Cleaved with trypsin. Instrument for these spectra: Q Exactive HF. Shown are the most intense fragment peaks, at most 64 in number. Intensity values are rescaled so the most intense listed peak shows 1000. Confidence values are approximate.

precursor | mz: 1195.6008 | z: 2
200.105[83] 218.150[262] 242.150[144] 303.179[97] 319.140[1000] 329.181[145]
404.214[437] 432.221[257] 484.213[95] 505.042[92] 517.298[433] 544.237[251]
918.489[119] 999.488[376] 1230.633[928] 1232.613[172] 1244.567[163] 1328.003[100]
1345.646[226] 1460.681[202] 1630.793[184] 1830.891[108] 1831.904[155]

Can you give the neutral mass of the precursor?
Take the m/z, subtract 1.00728, multiply what remains by 2, and you get 2389.187 Da.

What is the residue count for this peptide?
The peptide has 22 residues.

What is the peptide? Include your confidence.
NGFIQSLK[+42.0106]DDPSQSTNVLGEAK (prob. 99%)

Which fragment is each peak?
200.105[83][unknown] 218.150[262][y2+] 242.150[144][int. IQ] 303.179[97][unknown] 319.140[1000][b3+] 329.181[145][y3-H2O+]
404.214[437][y4+] 432.221[257][b4+] 484.213[95][unknown] 505.042[92][unknown] 517.298[433][y5+] 544.237[251][unknown]
918.489[119][y9+] 999.488[376][unknown] 1230.633[928][y12+] 1232.613[172][unknown] 1244.567[163][unknown] 1328.003[100][unknown]
1345.646[226][unknown] 1460.681[202][y14+] 1630.793[184][y15+] 1830.891[108][unknown] 1831.904[155][unknown]

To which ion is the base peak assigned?
The annotation at m/z 319.140 is b3+, which stands for the first 3 residues (NGF), charge 1+.

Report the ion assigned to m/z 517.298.
Ion y5+ is the peak at m/z 517.298: the last 5 residues (LGEAK), charge 1+.

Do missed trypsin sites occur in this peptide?
No missed cleavages.